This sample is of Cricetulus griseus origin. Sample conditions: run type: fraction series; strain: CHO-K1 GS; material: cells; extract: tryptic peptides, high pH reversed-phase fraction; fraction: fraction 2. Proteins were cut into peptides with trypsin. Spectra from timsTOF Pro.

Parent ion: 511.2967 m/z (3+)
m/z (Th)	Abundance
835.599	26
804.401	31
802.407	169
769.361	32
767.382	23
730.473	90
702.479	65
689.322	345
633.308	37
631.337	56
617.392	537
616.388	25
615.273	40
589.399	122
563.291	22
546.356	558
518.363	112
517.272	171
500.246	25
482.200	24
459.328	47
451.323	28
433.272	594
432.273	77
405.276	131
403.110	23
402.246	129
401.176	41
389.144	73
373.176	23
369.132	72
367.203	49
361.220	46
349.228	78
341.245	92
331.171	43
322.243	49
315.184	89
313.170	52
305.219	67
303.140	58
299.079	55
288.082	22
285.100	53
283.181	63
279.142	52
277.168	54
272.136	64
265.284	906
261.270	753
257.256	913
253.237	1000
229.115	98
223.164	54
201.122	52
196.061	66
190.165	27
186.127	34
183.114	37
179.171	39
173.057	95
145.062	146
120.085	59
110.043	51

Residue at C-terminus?
R, arginine.

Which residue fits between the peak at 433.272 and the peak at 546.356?
Observed 113.084, residue mass 113.084, matched to leucine or isoleucine (L/I).

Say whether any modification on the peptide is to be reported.
Yes. Modification entry: a TMTpro tag on the N-terminus.

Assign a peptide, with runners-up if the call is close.
(+304.21)-QLAIIGDDINR, near certain, 99%

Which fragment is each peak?
| m/z | ion |
|---|---|
| 272.136 | y2-NH3 |
| 288.082 | int. GDD |
| 402.246 | y3 |
| 405.276 | a1 |
| 433.272 | b1 |
| 500.246 | y4-NH3 |
| 517.272 | y4 |
| 518.363 | a2 |
| 546.356 | b2 |
| 589.399 | a3 |
| 615.273 | y5-NH3 |
| 617.392 | b3 |
| 689.322 | y6 |
| 702.479 | a4 |
| 730.473 | b4 |
| 802.407 | y7 |

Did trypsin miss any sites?
The peptide contains none.

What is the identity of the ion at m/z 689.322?
The m/z 689.322 peak is y6, meaning the last 6 residues (GDDINR), charge 1+.